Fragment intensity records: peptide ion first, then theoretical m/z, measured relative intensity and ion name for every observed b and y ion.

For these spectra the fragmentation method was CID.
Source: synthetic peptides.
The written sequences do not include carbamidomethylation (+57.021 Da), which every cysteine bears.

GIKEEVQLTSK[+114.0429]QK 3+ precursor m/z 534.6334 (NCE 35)
171.11;30 <b(2)>
259.16;20 <y(3)^2+>
275.17;80 <y(2)>
299.21;40 <b(3)>
302.67;20 <y(4)^2+>
328.68;60 <b(6)^2+>
353.20;290 <y(5)^2+>
392.71;370 <b(7)^2+>
409.74;230 <y(6)^2+>
428.25;50 <b(4)>
449.26;380 <b(8)^2+>
473.77;110 <y(7)^2+>
499.78;340 <b(9)^2+>
517.31;360 <y(3)>
523.30;760 <y(8)^2+>
543.30;30 <b(10)^2+>
557.29;120 <b(5)>
587.82;150 <y(9)^2+>
604.34;740 <y(4)>
652.35;90 <y(10)^2+>
656.36;360 <b(6)>
664.36;160 <b(11)^2+>
705.39;1000 <y(5)>
716.39;410 <y(11)^2+>
728.39;380 <b(12)^2+>
772.94;20 <y(12)^2+>
784.42;410 <b(7)>
818.47;470 <y(6)>
897.50;140 <b(8)>
946.53;20 <y(7)>
998.55;30 <b(9)>

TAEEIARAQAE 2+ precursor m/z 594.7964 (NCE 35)
173.09;20 <b(2)>
219.10;320 <y(2)>
302.13;60 <b(3)>
347.16;90 <y(3)>
379.71;20 <y(7)^2+>
386.20;30 <b(7)^2+>
418.19;210 <y(4)>
421.72;20 <b(8)^2+>
431.18;180 <b(4)>
485.75;380 <b(9)^2+>
508.75;290 <y(9)^2+>
521.27;1000 <b(10)^2+>
544.26;310 <b(5)>
574.29;340 <y(5)>
615.30;150 <b(6)>
645.33;610 <y(6)>
758.42;240 <y(7)>
771.40;420 <b(7)>
842.44;300 <b(8)>
887.46;180 <y(8)>
970.50;990 <b(9)>
1016.50;110 <y(9)>
1041.53;250 <b(10)>

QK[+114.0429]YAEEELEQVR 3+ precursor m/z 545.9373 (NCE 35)
175.12;90 <y(1)>
201.63;20 <y(3)^2+>
266.15;20 <y(4)^2+>
274.19;170 <y(2)>
322.69;210 <y(5)^2+>
367.68;20 <b(5)^2+>
371.20;30 <b(2)>
387.21;60 <y(6)^2+>
402.25;370 <y(3)>
432.20;110 <b(6)^2+>
451.73;50 <y(7)^2+>
496.72;480 <b(7)^2+>
516.25;30 <y(8)^2+>
531.29;1000 <y(4)>
534.27;470 <b(3)>
553.26;120 <b(8)^2+>
605.30;30 <b(4)>
617.78;320 <b(9)^2+>
633.30;50 <y(10)^2+>
644.37;430 <y(5)>
681.81;110 <b(10)^2+>
731.35;130 <b(11)^2+>
734.35;80 <b(5)>
773.42;130 <y(6)>
863.39;70 <b(6)>
902.46;30 <y(7)>
992.43;130 <b(7)>
1105.52;20 <b(8)>

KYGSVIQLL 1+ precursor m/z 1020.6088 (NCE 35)
349.19;10 <b(3)>
373.24;20 <y(3)>
436.22;20 <b(4)>
486.33;10 <y(4)>
535.29;150 <b(5)>
585.40;20 <y(5)>
648.37;450 <b(6)>
729.45;20 <y(7)>
776.43;380 <b(7)>
889.51;1000 <b(8)>
892.51;90 <y(8)>

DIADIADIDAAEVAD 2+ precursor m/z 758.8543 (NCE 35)
229.12;32 <b(2)>
300.16;129 <b(3)>
304.15;65 <y(3)>
415.18;97 <b(4)>
433.19;65 <y(4)>
504.23;81 <y(5)>
528.27;210 <b(5)>
575.27;65 <y(6)>
599.30;258 <b(6)>
690.29;419 <y(7)>
714.33;1000 <b(7)>
803.38;97 <y(8)>
827.41;322 <b(8)>
918.41;226 <y(9)>
942.44;81 <b(9)>
989.44;226 <y(10)>
1013.48;113 <b(10)>
1084.52;226 <b(11)>
1102.53;81 <y(11)>
1213.56;177 <b(12)>
1288.59;32 <y(13)>
1312.63;210 <b(13)>

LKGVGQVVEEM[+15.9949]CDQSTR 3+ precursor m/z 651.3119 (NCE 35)
199.64;20 <b(4)^2+>
242.19;80 <b(2)>
276.17;180 <y(2)>
299.21;10 <b(3)>
341.72;20 <b(7)^2+>
363.20;540 <y(3)>
383.66;180 <y(6)^2+>
391.25;30 <b(8)^2+>
398.28;110 <b(4)>
455.30;80 <b(5)>
455.77;50 <b(9)^2+>
457.18;410 <y(7)^2+>
491.26;490 <y(4)>
520.29;80 <b(10)^2+>
521.70;290 <y(8)^2+>
583.36;370 <b(6)>
586.22;330 <y(9)^2+>
593.81;220 <b(11)^2+>
606.28;620 <y(5)>
635.76;720 <y(10)^2+>
673.83;50 <b(12)^2+>
682.42;770 <b(7)>
685.29;330 <y(11)^2+>
731.34;430 <b(13)^2+>
749.32;160 <y(12)^2+>
766.31;1000 <y(6)>
777.83;400 <y(13)^2+>
781.49;770 <b(8)>
795.37;170 <b(14)^2+>
827.36;50 <y(14)^2+>
838.88;70 <b(15)^2+>
855.87;410 <y(15)^2+>
889.41;70 <b(16)^2+>
910.54;460 <b(9)>
913.35;480 <y(7)>
919.92;90 <y(16)^2+>
1039.58;200 <b(10)>
1042.39;310 <y(8)>
1171.44;350 <y(9)>
1186.61;60 <b(11)>
1270.50;70 <y(10)>
1461.67;20 <b(13)>

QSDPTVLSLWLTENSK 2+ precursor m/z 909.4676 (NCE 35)
331.12;70 <b(3)>
348.19;40 <y(3)>
428.18;10 <b(4)>
477.23;80 <y(4)>
529.23;10 <b(5)>
539.28;30 <y(9)^2+>
578.28;310 <y(5)>
628.29;160 <b(6)>
645.36;20 <y(11)^2+>
691.36;340 <y(6)>
695.88;10 <y(12)^2+>
741.38;240 <b(7)>
744.41;250 <y(13)^2+>
801.92;30 <y(14)^2+>
828.41;90 <b(8)>
845.44;80 <y(15)^2+>
877.44;830 <y(7)>
941.49;110 <b(9)>
990.53;210 <y(8)>
1077.56;790 <y(9)>
1127.57;120 <b(10)>
1190.64;1000 <y(10)>
1240.66;100 <b(11)>
1289.71;130 <y(11)>
1341.70;40 <b(12)>
1390.76;10 <y(12)>
1470.75;30 <b(13)>
1487.81;360 <y(13)>
1584.79;20 <b(14)>
1602.84;60 <y(14)>
1671.82;40 <b(15)>
1689.87;20 <y(15)>

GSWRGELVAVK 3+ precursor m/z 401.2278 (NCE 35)
145.06;90 <b(2)>
147.11;10 <y(1)>
159.11;20 <y(3)^2+>
208.65;40 <y(4)^2+>
244.12;30 <b(4)^2+>
246.18;30 <y(2)>
265.19;70 <y(5)^2+>
317.22;160 <y(3)>
337.16;80 <b(6)^2+>
393.70;150 <b(7)^2+>
416.29;160 <y(4)>
436.27;70 <y(8)^2+>
443.23;80 <b(8)^2+>
478.75;20 <b(9)^2+>
487.24;30 <b(4)>
529.37;1000 <y(5)>
673.31;40 <b(6)>
715.43;20 <y(7)>
786.39;30 <b(7)>

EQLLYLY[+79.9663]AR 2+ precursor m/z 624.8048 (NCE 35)
246.16;40 <y(2)>
258.11;40 <b(2)>
371.19;50 <b(3)>
439.71;30 <y(6)^2+>
484.28;80 <b(4)>
489.19;350 <y(3)>
496.25;70 <y(7)^2+>
560.28;10 <y(8)^2+>
602.27;600 <y(4)>
647.34;50 <b(5)>
760.42;50 <b(6)>
765.33;1000 <y(5)>
878.42;220 <y(6)>
991.50;130 <y(7)>
1003.45;10 <b(7)>

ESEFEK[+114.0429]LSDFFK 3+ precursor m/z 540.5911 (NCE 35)
294.18;30 <y(2)>
322.16;70 <y(5)^2+>
378.70;80 <y(6)^2+>
441.25;70 <y(3)>
489.23;10 <b(7)^2+>
499.77;350 <y(7)^2+>
556.28;330 <y(4)>
564.29;60 <y(8)^2+>
622.24;30 <b(5)>
637.82;110 <y(9)^2+>
643.31;1000 <y(5)>
702.35;30 <y(10)^2+>
745.86;10 <y(11)^2+>
756.39;220 <y(6)>
1127.57;10 <y(8)>
1274.64;10 <y(9)>

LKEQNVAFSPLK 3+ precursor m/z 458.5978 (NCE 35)
186.12;10 <b(3)^2+>
242.19;30 <b(2)>
296.18;60 <y(5)^2+>
307.17;30 <b(5)^2+>
331.70;100 <y(6)^2+>
357.25;680 <y(3)>
371.23;20 <b(3)>
381.23;40 <y(7)^2+>
392.22;370 <b(7)^2+>
438.25;20 <y(8)^2+>
444.28;120 <y(4)>
499.29;30 <b(4)>
509.27;30 <b(9)^2+>
566.80;30 <y(10)^2+>
591.35;740 <y(5)>
613.33;80 <b(5)>
614.34;30 <b(11)^2+>
630.85;70 <y(11)^2+>
662.39;1000 <y(6)>
712.40;90 <b(6)>
761.46;30 <y(7)>
783.44;30 <b(7)>

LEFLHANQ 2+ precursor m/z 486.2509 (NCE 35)
147.08;60 <y(1)>
243.13;490 <b(2)>
261.12;40 <y(2)>
332.16;40 <y(3)>
356.19;20 <b(6)^2+>
365.19;60 <y(6)^2+>
390.20;100 <b(3)>
413.22;50 <b(7)^2+>
429.71;120 <y(7)^2+>
469.22;310 <y(4)>
503.29;30 <b(4)>
582.30;120 <y(5)>
640.35;70 <b(5)>
711.38;70 <b(6)>
729.37;1000 <y(6)>
825.43;260 <b(7)>
858.41;60 <y(7)>